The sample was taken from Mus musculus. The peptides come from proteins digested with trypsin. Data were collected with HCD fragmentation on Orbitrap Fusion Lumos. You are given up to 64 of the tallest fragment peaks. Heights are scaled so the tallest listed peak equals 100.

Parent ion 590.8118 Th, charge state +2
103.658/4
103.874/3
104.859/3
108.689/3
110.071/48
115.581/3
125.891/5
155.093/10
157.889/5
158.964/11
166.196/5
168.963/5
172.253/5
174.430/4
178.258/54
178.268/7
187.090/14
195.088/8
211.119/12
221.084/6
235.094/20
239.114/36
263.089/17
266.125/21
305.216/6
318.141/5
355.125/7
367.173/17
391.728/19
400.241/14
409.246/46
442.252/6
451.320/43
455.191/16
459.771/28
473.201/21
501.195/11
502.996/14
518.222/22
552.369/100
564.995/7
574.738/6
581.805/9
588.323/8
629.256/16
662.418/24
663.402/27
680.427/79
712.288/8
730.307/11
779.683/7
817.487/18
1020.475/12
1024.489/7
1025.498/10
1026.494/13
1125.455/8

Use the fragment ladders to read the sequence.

The precursor's neutral mass is 1179.609 Da, given m/z 590.8118 and charge 2+.

The y-ion series, read from the C-terminus, with a start of 19.018 (water plus a proton):
y1 451.320: +432.302 = K(+304.21)
y2 552.369: +101.049 = T
y3 680.427: +128.058 = Q
y4 817.487: +137.060 = H
MH+ exceeds the last y ion by 363.13, corresponding to residues left unassigned

The b ions, taken from the N-terminus, build up from a proton (1.007):
b2 263.089: +262.082 = a mass that would fit D + F, or D + M(+15.99), or M + M
b4 501.195: +238.106 = a mass that would fit H + T
b5 629.256: +128.061 = Q
b6 730.307: +101.051 = T
Mass difference, last b ion to MH+ minus H2O: 432.30 = K(+304.21)

Joining the ladders at b 263.089 and y 817.487: 101.05 = T

Combined: {262.082}THQTK(+304.21). These steps give only the mass of each gap.

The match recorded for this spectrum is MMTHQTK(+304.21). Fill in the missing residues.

- MM: calculated 262.081, observed 262.082
The peptide's calculated mass is 1179.606 Da.

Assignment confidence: very high
Assigned peaks: {"y2": 552.369, "y3": 680.427, "imm. H": 110.071, "y4²⁺": 409.246, "y1": 451.320, "internal TH": 239.114, "y5²⁺": 459.771, "y3-NH3": 663.402, "y3-H2O": 662.418, "a4": 473.201, "internal HQ": 266.125, "a2": 235.094, "y4": 817.487, "b2": 263.089, "internal THQ": 367.173, "b5": 629.256, "y4-H2O²⁺": 400.241, "internal TH-CO": 211.119, "b4": 501.195, "b6": 730.307, "precursor-H2O²⁺": 581.805, "b6-H2O": 712.288, "intact tag": 305.216}